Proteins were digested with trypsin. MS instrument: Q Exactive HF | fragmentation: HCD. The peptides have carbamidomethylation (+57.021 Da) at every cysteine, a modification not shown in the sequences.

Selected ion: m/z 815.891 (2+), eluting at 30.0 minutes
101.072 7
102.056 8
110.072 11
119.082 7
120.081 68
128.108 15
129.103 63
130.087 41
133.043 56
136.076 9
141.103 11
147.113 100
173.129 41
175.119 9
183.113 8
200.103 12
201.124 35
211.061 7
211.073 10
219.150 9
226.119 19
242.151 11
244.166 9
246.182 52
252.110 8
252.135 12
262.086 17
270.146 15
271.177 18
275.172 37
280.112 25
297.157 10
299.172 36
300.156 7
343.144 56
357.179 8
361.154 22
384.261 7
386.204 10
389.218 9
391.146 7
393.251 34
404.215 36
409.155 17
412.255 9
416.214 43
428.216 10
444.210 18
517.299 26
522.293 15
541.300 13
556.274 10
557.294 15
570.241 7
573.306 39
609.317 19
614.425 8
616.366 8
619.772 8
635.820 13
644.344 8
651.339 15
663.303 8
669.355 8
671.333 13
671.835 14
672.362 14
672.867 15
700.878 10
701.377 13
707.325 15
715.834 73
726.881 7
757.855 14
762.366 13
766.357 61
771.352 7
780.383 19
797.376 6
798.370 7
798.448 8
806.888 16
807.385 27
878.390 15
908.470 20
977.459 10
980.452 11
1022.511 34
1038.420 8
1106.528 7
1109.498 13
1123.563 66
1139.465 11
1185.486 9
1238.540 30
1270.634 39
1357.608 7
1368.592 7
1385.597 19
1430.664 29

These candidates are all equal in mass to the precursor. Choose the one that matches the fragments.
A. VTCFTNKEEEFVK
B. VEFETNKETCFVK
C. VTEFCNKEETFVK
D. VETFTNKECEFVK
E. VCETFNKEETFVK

Final answer: A, VTCFTNKEEEFVK.

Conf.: confident, 99%
Assigned peaks: y1 (147.113) | y11++ (715.834) | immonium F (120.081) | y9 (1123.563) | y1-H2O (129.103) | y12++ (766.357) | b3-H2O (343.144) | immonium C(cam) (133.043) | y2 (246.182) | a2 (173.129) | y1-NH3 (130.087) | y10 (1270.634) | b2 (201.124) | y8 (1022.511) | y3 (393.251) | b10 (1238.540) | y11 (1430.664) | prec-NH3++ (807.385) | b3 (361.154) | y7 (908.470) | y6 (780.383) | b11 (1385.597) | TC internal (262.086) | TCF internal (409.155) | prec-H2O++ (806.888) | y4 (522.293) | y5 (651.339) | y11-NH3++ (707.325) | y6-H2O (762.366) | y10++ (635.820) | b9 (1109.498) | b8 (980.452) | b2-H2O (183.113) | b10++ (619.772) | immonium E (102.056) | TCF-H2O internal (391.146) | a11 (1357.608) | y9-NH3 (1106.528) | b11-NH3 (1368.592)